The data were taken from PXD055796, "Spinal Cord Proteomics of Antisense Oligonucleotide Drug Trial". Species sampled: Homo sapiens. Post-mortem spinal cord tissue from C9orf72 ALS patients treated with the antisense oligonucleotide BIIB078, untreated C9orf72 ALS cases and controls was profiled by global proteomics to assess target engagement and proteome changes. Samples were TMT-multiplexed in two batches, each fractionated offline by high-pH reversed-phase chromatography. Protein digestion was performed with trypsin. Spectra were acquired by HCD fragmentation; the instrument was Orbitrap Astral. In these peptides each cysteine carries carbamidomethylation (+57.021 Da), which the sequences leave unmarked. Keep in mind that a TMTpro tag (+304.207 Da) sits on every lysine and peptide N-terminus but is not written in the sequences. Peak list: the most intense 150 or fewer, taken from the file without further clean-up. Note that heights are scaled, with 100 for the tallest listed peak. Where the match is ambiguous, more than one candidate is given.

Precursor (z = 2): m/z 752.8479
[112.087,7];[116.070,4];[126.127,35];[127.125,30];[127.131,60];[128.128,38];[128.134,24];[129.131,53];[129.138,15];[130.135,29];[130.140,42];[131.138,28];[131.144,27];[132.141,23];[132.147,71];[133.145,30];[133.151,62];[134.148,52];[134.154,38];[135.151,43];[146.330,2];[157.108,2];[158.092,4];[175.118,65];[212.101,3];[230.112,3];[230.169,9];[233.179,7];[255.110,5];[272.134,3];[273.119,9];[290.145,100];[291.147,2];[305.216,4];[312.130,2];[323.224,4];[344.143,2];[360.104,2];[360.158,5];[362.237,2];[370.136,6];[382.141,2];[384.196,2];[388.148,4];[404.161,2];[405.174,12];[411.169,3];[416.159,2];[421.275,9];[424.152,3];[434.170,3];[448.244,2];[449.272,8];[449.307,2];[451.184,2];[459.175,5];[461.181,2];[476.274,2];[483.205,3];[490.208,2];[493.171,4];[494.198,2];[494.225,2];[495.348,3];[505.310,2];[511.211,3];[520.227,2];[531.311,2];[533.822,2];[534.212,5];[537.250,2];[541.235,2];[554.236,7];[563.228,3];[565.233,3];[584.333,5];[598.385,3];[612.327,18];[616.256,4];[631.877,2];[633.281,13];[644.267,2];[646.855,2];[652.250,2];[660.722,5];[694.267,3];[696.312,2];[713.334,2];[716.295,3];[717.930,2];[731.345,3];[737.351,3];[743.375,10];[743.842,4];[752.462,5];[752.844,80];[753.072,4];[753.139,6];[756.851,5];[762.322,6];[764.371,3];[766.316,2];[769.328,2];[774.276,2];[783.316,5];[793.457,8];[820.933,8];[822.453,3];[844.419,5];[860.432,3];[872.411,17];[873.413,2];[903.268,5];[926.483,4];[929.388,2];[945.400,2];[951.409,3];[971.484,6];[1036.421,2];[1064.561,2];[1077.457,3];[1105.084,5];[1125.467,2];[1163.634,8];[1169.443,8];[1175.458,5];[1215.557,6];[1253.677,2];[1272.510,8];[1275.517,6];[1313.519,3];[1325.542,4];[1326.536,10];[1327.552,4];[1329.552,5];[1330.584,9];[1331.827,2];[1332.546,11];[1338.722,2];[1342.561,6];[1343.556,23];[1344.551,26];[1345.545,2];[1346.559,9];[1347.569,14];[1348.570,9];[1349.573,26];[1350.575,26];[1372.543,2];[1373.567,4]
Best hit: GSYMEVEDN[Deamidated]R
How sure: 0.99
Lower-ranked matches: none
Molecular formula: C56[13C]7H98N14[15N]2O24S
Theoretical neutral mass: 1503.6836 Da
Error: -1.6 ppm
Backbone bonds with an ion: 9 of 9
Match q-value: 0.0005
Protein match: Aquaporin-4 (AQP4, P55087)
Residues: 275-284
Taxon: Homo sapiens
Observed mass: 1503.681 Da
Marked peaks: y1 = 175.12, y2 = 290.15, y3 = 405.17, y4 = 534.21, y5 = 633.28, y6 = 762.32, b1 = 362.24, b2 = 449.27, b3 = 612.33, b4 = 743.38, b5 = 872.41, b6 = 971.48, b8 = 1215.56, b9 = 1330.58, y1-H2O = 157.11, y1-NH3 = 158.09, y2-H2O = 272.13, y2-NH3 = 273.12, y3-NH3 = 388.15, y5-NH3 = 616.26, y9-H2O = 1125.47, y9-H2O++ = 563.23, a2 = 421.28, a3 = 584.33, a5 = 844.42, precursor-H2O++ = 743.84, precursor++ = 752.84, internal VED = 344.14, internal EDN[Deamidated] = 360.10, internal MEV = 360.16, internal SYM = 382.14, internal YME = 424.15, internal VEDN[Deamidated] = 459.18, imm(R-NH3) = 112.09, tag ion = 305.22, tag reporter = 126.13, tag reporter = 127.13, tag reporter = 127.13, tag reporter = 128.13, tag reporter = 128.13, tag reporter = 129.13, tag reporter = 129.14, tag reporter = 130.14, tag reporter = 130.14, tag reporter = 131.14, tag reporter = 131.14, tag reporter = 132.14, tag reporter = 132.15, tag reporter = 133.15, tag reporter = 133.15, tag reporter = 134.15, tag reporter = 134.15, tag reporter = 135.15, y2 iso1 = 291.15, b5 iso1 = 873.41